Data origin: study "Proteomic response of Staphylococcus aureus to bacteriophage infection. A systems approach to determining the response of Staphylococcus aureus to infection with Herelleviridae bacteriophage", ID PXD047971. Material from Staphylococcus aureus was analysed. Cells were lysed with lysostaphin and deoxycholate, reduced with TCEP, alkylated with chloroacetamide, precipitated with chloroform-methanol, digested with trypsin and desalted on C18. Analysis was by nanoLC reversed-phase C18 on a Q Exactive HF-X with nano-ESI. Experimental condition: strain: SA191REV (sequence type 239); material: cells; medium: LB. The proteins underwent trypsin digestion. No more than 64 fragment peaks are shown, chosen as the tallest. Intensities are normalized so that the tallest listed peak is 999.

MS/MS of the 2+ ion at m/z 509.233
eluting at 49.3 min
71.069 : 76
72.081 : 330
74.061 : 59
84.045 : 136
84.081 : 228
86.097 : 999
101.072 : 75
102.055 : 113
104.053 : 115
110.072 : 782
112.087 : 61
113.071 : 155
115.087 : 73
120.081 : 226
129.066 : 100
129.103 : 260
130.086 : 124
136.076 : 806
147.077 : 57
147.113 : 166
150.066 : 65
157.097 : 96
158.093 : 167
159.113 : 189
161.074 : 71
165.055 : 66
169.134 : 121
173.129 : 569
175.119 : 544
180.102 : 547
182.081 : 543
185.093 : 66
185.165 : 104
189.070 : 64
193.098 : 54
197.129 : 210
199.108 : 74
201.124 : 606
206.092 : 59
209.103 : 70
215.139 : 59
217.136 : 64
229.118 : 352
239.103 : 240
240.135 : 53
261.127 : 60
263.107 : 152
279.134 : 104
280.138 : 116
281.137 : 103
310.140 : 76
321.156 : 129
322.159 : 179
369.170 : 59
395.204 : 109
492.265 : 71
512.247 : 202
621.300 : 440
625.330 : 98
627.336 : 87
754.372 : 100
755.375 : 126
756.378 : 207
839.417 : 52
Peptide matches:
1. GMAHPEGYR (40%)
2. something unlisted (60%)
Precursor neutral mass: 1016.451 Da
Fragment matches: 84.045 = E-H2O immonium, 102.055 = E immonium, 104.053 = M immonium, 110.072 = H immonium, 112.087 = R-NH3 immonium, 136.076 = Y immonium, 158.093 = y1-NH3, 161.074 = a2, 175.119 = y1, 189.070 = b2, 321.156 = y2-NH3, 395.204 = y3, 621.300 = y5